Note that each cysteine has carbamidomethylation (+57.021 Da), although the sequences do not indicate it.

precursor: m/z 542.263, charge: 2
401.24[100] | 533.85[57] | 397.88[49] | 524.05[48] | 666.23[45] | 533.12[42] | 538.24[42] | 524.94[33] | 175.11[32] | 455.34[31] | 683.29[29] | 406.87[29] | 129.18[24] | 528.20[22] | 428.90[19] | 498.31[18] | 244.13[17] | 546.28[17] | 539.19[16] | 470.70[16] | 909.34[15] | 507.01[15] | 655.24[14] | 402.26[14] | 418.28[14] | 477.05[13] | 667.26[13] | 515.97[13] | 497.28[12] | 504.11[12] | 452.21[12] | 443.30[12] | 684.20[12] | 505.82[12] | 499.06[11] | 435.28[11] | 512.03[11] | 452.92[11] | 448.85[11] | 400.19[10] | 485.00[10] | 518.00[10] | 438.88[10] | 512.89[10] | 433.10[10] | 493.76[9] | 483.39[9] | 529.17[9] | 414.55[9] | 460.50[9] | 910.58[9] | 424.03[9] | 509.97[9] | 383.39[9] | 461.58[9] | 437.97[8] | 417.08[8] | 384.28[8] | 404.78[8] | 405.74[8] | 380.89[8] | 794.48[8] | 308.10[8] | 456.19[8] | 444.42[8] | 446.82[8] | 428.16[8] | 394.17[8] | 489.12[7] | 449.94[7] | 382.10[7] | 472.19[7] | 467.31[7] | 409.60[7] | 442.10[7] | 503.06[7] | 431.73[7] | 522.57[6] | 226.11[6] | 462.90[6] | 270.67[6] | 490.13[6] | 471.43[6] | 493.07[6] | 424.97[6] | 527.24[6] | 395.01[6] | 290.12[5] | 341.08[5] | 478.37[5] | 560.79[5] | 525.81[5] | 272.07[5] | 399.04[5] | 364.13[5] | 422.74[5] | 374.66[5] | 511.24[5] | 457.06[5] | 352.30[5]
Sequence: SSDKQHPER
Conf.: 0.99
Modifications: none
Elemental formula: C43H70N16O17
Explained intensity: 38%
Bonds covered: 5 of 8
Measured neutral mass: 1082.511 Da
Residues the ladder does not order: S1-D3, P7-E8
Peak annotations:
175.11,y1
401.24,y3
538.24,y4
666.23,y5
794.48,y6
397.88,y6++
290.12,b3
418.28,b4
546.28,b5
683.29,b6
272.07,b3-H2O
400.19,b4-H2O
528.20,b5-H2O
455.34,y7++ or b8++
909.34,y7 or b8
533.12,precursor-H2O++
402.26,y3 iso1
539.19,y4 iso1
667.26,y5 iso1
684.20,b6 iso1

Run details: The digest was prepared with trypsin. The method of fragmentation was HCD. Fragments were measured at unit resolution, so match them within 0.5 m/z.